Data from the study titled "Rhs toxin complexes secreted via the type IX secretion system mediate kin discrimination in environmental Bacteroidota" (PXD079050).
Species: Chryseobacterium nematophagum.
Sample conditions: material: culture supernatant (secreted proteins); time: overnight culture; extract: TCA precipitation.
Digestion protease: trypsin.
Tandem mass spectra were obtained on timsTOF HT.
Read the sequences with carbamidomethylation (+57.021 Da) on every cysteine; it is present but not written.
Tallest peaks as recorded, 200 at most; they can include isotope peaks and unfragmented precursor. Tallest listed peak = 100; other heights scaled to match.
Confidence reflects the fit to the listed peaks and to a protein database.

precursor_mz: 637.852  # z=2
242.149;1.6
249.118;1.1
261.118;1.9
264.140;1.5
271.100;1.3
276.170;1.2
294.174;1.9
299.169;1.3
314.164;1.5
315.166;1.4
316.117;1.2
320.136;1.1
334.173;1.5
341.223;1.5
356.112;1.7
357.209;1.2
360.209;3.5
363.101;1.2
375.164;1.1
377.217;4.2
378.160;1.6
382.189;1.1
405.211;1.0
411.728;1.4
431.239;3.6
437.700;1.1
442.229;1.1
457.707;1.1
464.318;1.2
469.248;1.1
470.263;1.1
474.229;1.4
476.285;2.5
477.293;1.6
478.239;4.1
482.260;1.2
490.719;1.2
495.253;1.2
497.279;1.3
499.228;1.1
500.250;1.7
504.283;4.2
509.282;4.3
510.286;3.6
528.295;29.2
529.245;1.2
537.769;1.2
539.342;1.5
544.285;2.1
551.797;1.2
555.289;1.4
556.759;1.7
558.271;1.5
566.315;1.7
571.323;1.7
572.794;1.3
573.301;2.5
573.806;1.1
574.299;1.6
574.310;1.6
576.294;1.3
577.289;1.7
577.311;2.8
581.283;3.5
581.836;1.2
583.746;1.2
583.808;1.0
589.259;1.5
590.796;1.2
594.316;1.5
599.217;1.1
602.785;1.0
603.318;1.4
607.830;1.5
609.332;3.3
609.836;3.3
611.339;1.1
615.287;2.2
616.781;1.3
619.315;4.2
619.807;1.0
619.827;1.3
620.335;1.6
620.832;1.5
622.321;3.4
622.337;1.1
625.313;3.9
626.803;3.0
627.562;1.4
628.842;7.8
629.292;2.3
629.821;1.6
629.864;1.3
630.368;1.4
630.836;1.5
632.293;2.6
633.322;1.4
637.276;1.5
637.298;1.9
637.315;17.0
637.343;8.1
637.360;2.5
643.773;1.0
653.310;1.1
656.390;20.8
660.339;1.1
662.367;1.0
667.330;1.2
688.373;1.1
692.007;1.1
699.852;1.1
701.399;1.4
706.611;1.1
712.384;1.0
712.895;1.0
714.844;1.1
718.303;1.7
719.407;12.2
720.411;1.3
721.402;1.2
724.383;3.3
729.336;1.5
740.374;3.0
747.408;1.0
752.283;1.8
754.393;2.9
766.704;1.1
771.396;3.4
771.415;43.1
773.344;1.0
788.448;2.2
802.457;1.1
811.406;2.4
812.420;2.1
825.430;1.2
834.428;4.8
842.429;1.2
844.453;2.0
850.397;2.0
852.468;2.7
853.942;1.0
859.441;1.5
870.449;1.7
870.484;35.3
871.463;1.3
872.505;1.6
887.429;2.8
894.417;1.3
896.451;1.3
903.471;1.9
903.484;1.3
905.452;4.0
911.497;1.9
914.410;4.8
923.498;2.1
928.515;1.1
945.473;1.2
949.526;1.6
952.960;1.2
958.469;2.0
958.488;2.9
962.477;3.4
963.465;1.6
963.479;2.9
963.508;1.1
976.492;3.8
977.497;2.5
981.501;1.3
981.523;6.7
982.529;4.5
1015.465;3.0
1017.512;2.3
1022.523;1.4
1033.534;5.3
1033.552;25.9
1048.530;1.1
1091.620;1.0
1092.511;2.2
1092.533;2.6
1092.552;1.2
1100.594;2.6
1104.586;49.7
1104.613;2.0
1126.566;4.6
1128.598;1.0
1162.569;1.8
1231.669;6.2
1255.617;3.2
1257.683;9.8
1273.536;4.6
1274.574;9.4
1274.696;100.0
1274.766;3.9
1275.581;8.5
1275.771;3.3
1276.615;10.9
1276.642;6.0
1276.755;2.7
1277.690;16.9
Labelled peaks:
y(3) +HFK 431.239
y(4) +P 528.295
y(5) +K 656.390
y(6) +D 771.415
y(7) +V 870.484
y(8) +Y 1033.552
y(9) +A 1104.586
y(10)++ +L 609.332
b(3) +GLA 242.149
b(4) +Y 405.211
b(5) +V 504.283
b(6) +D 619.315
b(7) +K 747.408
b(8) +P 844.453
b(9) +H 981.523
b(10) +F 1128.598
y(2)-H2O 276.170
y(4)-H2O 510.286
y(6)-NH3 754.393
y(7)-H2O 852.468
y(9)-NH3++ 544.285
b(9)-H2O 963.508
b(9)-H2O++ 482.260
a(4) 377.217
a(5) 476.285
a(7) 719.407
a(10) 1100.594
precursor-H2O++ 628.842
precursor 1274.696
int. PHF 382.189
int. DKPH 478.239
a(5) iso1 477.293
y(10)++ iso1 609.836
a(7) iso1 720.411
b(9) iso1 982.529
Candidate sequences:
  GLAYVDKPHFK (99%)
Calculated monoisotopic mass: 1273.6819 Da | Species: Chryseobacterium nematophagum | Observed mass: 1273.689 Da | Stretches of unproven order: none